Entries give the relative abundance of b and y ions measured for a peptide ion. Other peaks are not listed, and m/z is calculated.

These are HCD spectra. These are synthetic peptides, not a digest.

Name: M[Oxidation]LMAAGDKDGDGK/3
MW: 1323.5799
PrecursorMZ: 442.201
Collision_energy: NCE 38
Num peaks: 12
147.113 100 y1
204.134 78 y2
261.127 17 b2
310.156 25 y6++
376.183 37 y4
431.699 17 y9++
467.217 37 y10++
491.210 42 y5
619.305 20 y6
791.353 20 y8
862.390 18 y9
933.427 17 y10

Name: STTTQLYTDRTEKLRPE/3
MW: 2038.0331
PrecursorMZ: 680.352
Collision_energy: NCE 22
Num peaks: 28
148.060 10 y1
189.087 47 b2
245.113 5 y2
290.135 4 b3
321.700 5 y5++
386.222 1 y6++
391.182 7 b4
401.214 2 y3
436.745 3 y7++
514.298 5 y4
514.796 29 y8++
519.241 11 b5
572.309 11 y9++
622.833 44 y10++
632.325 12 b6
634.810 2 b11++
642.393 6 y5
699.331 2 b12++
704.365 100 y11++
760.907 68 y12++
771.436 2 y6
795.388 2 b7
824.936 56 y13++
875.460 60 y14++
897.971 2 b15++
925.984 92 y15++
976.508 2 y16++
1011.463 3 b9

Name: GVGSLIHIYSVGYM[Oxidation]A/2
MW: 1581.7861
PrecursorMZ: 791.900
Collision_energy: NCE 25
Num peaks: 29
157.097 2 b2
214.119 1 b3
237.090 100 y2
301.151 1 b4
400.154 18 y3
414.235 4 b5
457.175 33 y4
514.282 1 b10++
527.319 3 b6
556.244 13 y5
563.816 1 b11++
592.327 7 b12++
643.276 13 y6
664.378 9 b7
673.859 11 b13++
713.855 1 y13++
747.376 13 b14++
777.462 20 b8
806.339 3 y7
919.423 1 y8
940.525 26 b9
1027.557 18 b10
1056.482 5 y9
1126.625 38 b11
1169.566 4 y10
1183.647 31 b12
1282.650 2 y11
1346.710 38 b13
1426.703 2 y13

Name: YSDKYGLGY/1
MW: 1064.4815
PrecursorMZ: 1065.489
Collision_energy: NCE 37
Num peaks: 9
182.081 18 y1
239.103 42 y2
251.103 77 b2
366.130 40 b3
409.208 7 y4
494.225 69 b4
657.288 100 b5
700.366 8 y6
714.309 48 b6

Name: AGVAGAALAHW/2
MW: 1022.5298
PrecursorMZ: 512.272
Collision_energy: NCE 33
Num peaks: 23
129.066 10 b2
205.097 3 y1
228.134 100 b3
299.171 15 b4
334.679 1 y6++
342.156 92 y2
356.193 4 b5
363.190 1 y7++
398.709 2 y8++
413.193 30 y3
427.230 3 b6
448.243 1 y9++
498.267 2 b7
526.277 16 y4
597.314 24 y5
611.351 1 b8
668.352 14 y6
682.388 1 b9
725.373 69 y7
796.410 64 y8
819.447 1 b10
895.478 2 y9
952.500 2 y10

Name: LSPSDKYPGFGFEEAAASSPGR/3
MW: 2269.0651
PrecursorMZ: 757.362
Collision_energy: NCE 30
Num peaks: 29
175.119 11 y1
201.123 25 b2
252.132 2 y5++
329.193 22 y3
416.225 32 y4
500.235 5 b5
503.257 80 y5
561.265 2 y11++
574.294 97 y6
628.330 3 b6
645.331 100 y7
713.338 11 b13++
716.369 66 y8
740.347 18 y15++
777.859 5 b14++
791.393 12 b7
813.378 5 b15++
821.878 3 y16++
845.411 43 y9
885.926 4 y17++
945.468 5 b9
974.454 22 y10
1035.482 16 y20++
1092.536 4 b10
1121.522 3 y11
1149.557 4 b11
1178.544 8 y12
1296.626 4 b12
1479.686 16 y15

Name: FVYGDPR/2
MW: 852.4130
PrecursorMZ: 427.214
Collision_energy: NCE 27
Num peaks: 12
175.119 3 y1
247.144 15 b2
272.172 100 y2
304.145 2 y5++
353.680 1 y6++
387.199 1 y3
410.207 1 b3
444.220 4 y4
467.229 1 b4
582.256 1 b5
607.283 36 y5
706.352 4 y6

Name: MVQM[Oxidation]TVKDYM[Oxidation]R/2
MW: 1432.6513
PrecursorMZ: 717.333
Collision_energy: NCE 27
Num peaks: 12
175.119 23 y1
359.175 45 b3
485.218 59 y3
600.245 36 y4
602.278 100 y9++
651.813 33 y10++
728.340 41 y5
827.408 36 y6
928.456 47 y7
949.448 26 b8
1075.491 30 y8
1203.550 29 y9

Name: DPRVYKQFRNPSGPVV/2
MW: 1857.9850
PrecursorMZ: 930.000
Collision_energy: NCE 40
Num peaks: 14
217.155 2 y2
314.207 7 y3
371.229 5 y4
555.314 6 y6
595.825 2 b9++
669.357 2 y7
823.960 3 y14++
825.458 4 y8
872.486 100 y15++
972.526 4 y9
1100.585 7 y10
1228.680 5 y11
1391.743 6 y12
1490.811 2 y13

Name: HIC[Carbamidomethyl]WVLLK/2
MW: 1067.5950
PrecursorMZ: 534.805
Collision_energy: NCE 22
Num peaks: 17
147.113 25 y1
251.150 62 b2
260.197 23 y2
348.668 8 b5++
373.281 9 y3
405.210 10 b6++
411.181 3 b3
461.752 1 b7++
466.275 4 y7++
472.349 2 y4
597.260 2 b4
658.429 8 y5
696.329 22 b5
809.413 49 b6
818.459 100 y6
922.497 32 b7
931.543 40 y7

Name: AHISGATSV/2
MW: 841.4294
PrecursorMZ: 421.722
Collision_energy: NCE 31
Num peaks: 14
118.086 54 y1
205.118 64 y2
209.103 100 b2
269.143 1 b6++
306.166 2 y3
319.666 1 b7++
322.187 56 b3
363.182 1 b8++
409.219 13 b4
434.225 1 y5
466.241 24 b5
537.278 37 b6
638.326 9 b7
725.358 4 b8